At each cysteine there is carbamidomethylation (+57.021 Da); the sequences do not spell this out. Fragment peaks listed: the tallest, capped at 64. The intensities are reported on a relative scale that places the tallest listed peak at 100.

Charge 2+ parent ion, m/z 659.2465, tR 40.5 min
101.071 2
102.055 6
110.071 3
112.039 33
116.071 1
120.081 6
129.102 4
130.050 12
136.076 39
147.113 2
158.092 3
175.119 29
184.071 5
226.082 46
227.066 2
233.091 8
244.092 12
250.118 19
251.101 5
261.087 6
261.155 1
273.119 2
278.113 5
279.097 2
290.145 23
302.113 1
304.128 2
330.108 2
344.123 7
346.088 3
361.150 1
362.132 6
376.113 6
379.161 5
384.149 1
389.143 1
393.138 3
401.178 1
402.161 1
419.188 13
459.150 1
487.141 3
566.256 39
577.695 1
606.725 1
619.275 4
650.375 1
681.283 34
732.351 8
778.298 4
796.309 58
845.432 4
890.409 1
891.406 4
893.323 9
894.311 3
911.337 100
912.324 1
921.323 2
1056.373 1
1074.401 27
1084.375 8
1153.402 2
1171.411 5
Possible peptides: {"(+42.01)-SNYDDDFEDR": "99%"}
Molecular formula: C54H72N14O25; Monoisotopic mass: 1316.4793 Da; Precursor mass error: -0.7 ppm; Bond coverage: 9 of 9; Protein: Meiotically up-regulated gene 190 protein (SMACR_08500, A0A8S8ZN06); Observed mass: 1316.478 Da; Residues whose order the peaks leave open: none
Peaks accounted for:
911.337 → y7
796.309 → y6
226.082 → b2-H2O
136.076 → imm(Y)
566.256 → y4
681.283 → y5
175.119 → y1
1074.401 → y8
290.145 → y2
250.118 → internal-NY-CO
419.188 → y3
130.050 → b1
244.092 → b2
893.323 → y7-H2O
120.081 → imm(F)
102.055 → a1
1171.411 → y9-NH3
379.161 → a3
278.113 → internal-NY
251.101 → internal-YD-CO
778.298 → y6-H2O
158.092 → y1-NH3
894.311 → y7-NH3
346.088 → internal-DDD
393.138 → internal-NYD
227.066 → b2-NH3
273.119 → y2-NH3
279.097 → internal-YD
402.161 → y3-NH3
401.178 → y3-H2O
389.143 → b3-H2O

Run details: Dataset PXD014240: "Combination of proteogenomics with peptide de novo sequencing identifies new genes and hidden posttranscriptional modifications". The sample under study is from Sordaria macrospora. The sample: strain: R19027 (wild type); genotype: wild type; genome: PRJNA391581; material: mycelium; time: 7 days; medium: BMM liquid medium; method: trypsin digestion, pH 8. Enzyme: trypsin.